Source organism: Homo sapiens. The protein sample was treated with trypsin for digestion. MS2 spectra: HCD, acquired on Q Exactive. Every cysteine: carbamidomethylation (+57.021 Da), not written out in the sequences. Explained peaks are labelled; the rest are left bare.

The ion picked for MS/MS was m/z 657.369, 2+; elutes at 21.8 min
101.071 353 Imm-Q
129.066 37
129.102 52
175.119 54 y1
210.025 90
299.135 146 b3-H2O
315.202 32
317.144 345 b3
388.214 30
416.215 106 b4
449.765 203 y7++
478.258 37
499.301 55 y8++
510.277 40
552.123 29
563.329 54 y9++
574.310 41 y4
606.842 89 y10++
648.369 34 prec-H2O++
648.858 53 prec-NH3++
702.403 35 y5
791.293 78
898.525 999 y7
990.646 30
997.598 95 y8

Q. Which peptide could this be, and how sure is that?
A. {"TSQVPVKHVYR": "confident"}

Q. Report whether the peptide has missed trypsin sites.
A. 1, after K7.